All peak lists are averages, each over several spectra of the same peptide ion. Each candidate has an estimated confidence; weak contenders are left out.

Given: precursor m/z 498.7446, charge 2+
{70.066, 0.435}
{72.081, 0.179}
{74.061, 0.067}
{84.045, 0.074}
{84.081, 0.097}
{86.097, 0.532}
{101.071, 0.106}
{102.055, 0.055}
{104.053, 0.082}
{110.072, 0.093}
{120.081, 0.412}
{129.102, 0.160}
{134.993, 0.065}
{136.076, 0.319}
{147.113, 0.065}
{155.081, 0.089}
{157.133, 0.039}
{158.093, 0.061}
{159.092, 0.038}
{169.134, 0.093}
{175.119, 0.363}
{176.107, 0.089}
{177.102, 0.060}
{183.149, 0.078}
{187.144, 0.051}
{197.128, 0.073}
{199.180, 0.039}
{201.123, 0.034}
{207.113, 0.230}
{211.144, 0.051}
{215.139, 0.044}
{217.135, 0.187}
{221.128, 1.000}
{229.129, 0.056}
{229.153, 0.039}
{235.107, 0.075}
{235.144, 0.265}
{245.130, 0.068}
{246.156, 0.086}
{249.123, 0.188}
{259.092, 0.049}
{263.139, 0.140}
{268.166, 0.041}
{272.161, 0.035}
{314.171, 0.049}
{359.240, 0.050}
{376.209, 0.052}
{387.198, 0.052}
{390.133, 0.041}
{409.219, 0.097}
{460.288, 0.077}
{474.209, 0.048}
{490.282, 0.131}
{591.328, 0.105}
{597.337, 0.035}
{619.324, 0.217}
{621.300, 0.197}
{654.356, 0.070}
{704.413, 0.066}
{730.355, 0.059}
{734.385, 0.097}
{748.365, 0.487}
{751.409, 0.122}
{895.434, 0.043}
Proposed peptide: TFEEMIAR - 0.99
PTMs: none; Elemental formula: C43H69N11O14S; Backbone bonds with an ion: 7 of 7; Source protein: Large ribosomal subunit protein uL13 (rplM, P0AA10); Order taken from the database: none
Assigned peaks: a1 = 74.061 | immonium E-H2O = 84.045 | immonium L/I = 86.097 | immonium E = 102.055 | immonium M = 104.053 | immonium F = 120.081 | y1-NH3 = 158.093 | y1 = 175.119 | internal MI-CO = 217.135 | a2 = 221.128 | y2-NH3 = 229.129 | internal MI = 245.130 | y2 = 246.156 | b2 = 249.123 | internal EE = 259.092 | y3 = 359.240 | internal EEM = 390.133 | y4 = 490.282 | y5 = 619.324 | y6-H2O = 730.355 | y6 = 748.365 | y7 = 895.434

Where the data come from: The sample was obtained from Escherichia coli. Precursors were fragmented using HCD.